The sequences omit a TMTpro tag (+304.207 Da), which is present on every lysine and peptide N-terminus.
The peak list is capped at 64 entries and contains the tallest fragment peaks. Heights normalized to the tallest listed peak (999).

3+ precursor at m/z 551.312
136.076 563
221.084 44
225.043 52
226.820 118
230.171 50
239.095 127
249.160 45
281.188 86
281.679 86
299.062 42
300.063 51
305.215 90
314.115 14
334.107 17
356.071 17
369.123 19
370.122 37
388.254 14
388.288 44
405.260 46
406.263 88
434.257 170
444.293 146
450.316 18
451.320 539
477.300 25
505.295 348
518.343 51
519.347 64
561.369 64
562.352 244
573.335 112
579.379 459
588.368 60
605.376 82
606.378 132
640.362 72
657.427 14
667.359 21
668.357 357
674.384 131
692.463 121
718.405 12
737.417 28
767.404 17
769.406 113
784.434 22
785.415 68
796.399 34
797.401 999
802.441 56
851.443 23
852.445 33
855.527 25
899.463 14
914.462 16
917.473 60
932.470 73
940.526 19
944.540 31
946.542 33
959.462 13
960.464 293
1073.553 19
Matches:
1. EAYEYLQK (firm, 99%)
Mods: only the fixed ones
Calculated mass: 1650.9114 Da
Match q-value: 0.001
Protein's organism: Bdellovibrio bacteriovorus
Stretches of unproven order: none
Peaks accounted for: 136.076 -> Y immonium; 281.679 -> y2-NH3^2; 305.215 -> tag ion; 406.263 -> a1; 434.257 -> b1; 451.320 -> y1; 477.300 -> a2; 505.295 -> b2; 561.369 -> y2-H2O; 562.352 -> y2-NH3; 579.379 -> y2; 640.362 -> a3; 668.357 -> b3; 692.463 -> y3; 769.406 -> a4; 797.401 -> b4; 855.527 -> y4; 932.470 -> a5; 960.464 -> b5; 1073.553 -> b6

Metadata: organism=Bdellovibrio bacteriovorus HD100. The sample: strain: HD100 and K-12 MG1655; material: cell pellet; genotype: wild type; medium: Ca/HEPES buffer. Proteolysis was carried out with trypsin. Source instrument: Orbitrap Fusion Lumos.